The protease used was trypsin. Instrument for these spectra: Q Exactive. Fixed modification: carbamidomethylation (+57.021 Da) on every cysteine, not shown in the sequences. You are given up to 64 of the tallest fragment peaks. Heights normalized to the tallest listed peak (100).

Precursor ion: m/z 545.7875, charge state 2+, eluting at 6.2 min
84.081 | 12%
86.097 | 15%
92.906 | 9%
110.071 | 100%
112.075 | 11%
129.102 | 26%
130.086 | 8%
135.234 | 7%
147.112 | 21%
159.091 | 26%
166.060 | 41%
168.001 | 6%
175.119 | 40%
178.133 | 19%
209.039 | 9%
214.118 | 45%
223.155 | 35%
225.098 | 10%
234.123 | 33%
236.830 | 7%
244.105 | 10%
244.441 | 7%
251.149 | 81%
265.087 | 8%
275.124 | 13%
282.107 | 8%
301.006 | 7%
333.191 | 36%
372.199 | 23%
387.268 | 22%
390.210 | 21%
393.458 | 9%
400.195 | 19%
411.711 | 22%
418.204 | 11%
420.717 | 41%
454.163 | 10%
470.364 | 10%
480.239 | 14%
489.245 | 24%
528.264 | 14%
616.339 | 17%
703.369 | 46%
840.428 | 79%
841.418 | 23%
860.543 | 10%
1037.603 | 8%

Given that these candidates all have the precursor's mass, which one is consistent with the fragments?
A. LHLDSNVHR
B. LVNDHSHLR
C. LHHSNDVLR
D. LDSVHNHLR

Answer: C

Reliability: very strong
Ion assignments:
mz,ion
110.07,imm H
251.15,b2
840.43,y7
703.37,y6
420.72,y7++
175.12,y1
223.16,a2
489.25,y8++
387.27,y3
411.71,y7-H2O++
616.34,y5
86.10,imm L/I
480.24,y8-H2O++
275.12,internal-HH
225.10,internal-HS
454.16,internal-HSND